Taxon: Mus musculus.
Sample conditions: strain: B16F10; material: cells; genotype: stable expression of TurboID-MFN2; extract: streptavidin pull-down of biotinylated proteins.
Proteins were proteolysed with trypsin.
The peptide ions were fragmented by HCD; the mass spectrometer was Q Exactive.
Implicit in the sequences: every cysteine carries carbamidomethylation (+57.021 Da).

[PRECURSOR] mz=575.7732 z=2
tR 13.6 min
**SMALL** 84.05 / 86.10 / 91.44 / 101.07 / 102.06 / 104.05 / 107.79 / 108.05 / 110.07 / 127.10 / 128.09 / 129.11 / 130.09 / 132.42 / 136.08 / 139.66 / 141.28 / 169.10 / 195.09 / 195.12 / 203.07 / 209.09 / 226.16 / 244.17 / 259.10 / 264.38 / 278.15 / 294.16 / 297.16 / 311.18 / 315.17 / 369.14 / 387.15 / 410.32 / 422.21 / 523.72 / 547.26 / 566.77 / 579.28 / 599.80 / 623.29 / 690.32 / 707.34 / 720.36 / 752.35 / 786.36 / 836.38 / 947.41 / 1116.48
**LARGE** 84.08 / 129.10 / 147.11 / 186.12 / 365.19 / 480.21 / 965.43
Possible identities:
1. GKEEQVN[Deamidated]SMK (near certain)
Modifications: deamidation on N7 | Formula: C46H79N13O19S | Error: -1.5 ppm | Matched intensity: 74% | Measured neutral mass: 1149.532 Da
Marked peaks:
ion	m/z
y1	147.11
y2	278.15
y3	365.19
y4	480.21
y5	579.28
y6	707.34
y7	836.38
y8	965.43
y9(2+)	547.26
b2	186.12
b3	315.17
b7	786.36
y1-H2O	129.10
y1-NH3	130.09
y6-NH3	690.32
y8-H2O	947.41
b2-NH3	169.10
b3-H2O	297.16
p-H2O(2+)	566.77
internal N[Deamidated]S	203.07
internal EE	259.10
internal EEQ-H2O	369.14
internal EEQ	387.15
imm(E-H2O)	84.05
imm(K-NH3)	84.08
imm(Q)	101.07
imm(E)	102.06
imm(M)	104.05